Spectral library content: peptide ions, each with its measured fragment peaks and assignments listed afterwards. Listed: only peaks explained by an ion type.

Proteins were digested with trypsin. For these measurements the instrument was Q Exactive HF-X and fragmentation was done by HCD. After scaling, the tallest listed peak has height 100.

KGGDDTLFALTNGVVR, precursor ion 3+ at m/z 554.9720
120.0825;100 Imm-F
157.1356;13 int(AL-CO)
175.1214;18 y1
185.1310;7 int(AL)
187.1465;16 int(TL-CO)
191.1202;5 int(FA-CO)
197.1310;17 int(TL-H2O)
215.1417;10 int(TL)
219.1160;5 int(FA)
257.1646;4 y2-NH3
274.1917;8 y2
406.2501;5 y8-H2O^2
417.7076;4 b8^2
430.2830;27 y4
473.2049;6 b5
527.3015;5 y5-NH3
544.3267;47 y5
574.2548;19 b6
628.3506;8 y6-NH3
645.3759;83 y6
659.3425;5 a7
669.3271;9 b7-H2O
687.3395;60 b7
740.4577;6 y7-H2O
758.4626;31 y7
811.4907;9 y8-H2O
812.4787;7 y8-NH3
829.4996;26 y8
834.4094;33 b8
887.4432;4 b9-H2O
905.4471;39 b9
976.5690;9 y9
1018.5380;6 b10
Est. probability: 99%

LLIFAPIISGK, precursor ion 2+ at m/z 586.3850
120.0824;32 Imm-F
129.1039;18 y1-H2O
130.0882;14 y1-NH3
147.1148;19 y1
183.1518;5 int(PI-CO)
199.1830;96 a2
201.1259;27 int(IS)
204.1369;4 y2
211.1469;8 int(PI)
227.1783;100 b2
233.1678;23 int(IF-CO)
258.1486;11 int(ISG)
261.1631;20 int(IF)
282.1841;4 int(API)
291.1701;18 y3
324.2318;6 int(PII)
332.2012;13 int(IFA)
340.2640;9 b3
404.2565;15 y4
429.2542;5 int(IFAP)
445.2868;6 int(LIFA)
614.3951;70 y6
685.4339;45 y7
832.5028;72 y8
945.5897;51 y9
Est. probability: 99%

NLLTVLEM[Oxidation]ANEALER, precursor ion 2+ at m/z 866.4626
104.0541;19 Imm-M
175.1205;19 y1
185.1317;11 int(AL)
185.1671;15 int(VL-CO)
187.1457;28 int(LT-CO)
197.1300;12 int(LT-H2O)
200.1418;77 a2
201.1256;22 int(TV)
213.1618;15 int(VL)
215.1422;32 int(LT)
228.1377;83 b2
243.1376;16 int(LE)
244.0960;37 int(NE)
304.1652;14 y2
341.2222;78 b3
417.2488;13 y3
424.2621;66 b4-H2O
425.2497;10 b4-NH3
442.2749;25 b4
488.2852;22 y4
523.3297;45 b5-H2O
617.3319;15 y5
731.3734;29 y6
802.4113;23 y7
885.4571;13 y8-CH4SO
949.4506;38 y8
1014.4901;35 y9-CH4SO
1060.4733;14 y9-H2O
1078.5013;61 y9
1191.5808;100 y10
1290.6289;32 y11
1391.6990;49 y12
Est. probability: 99%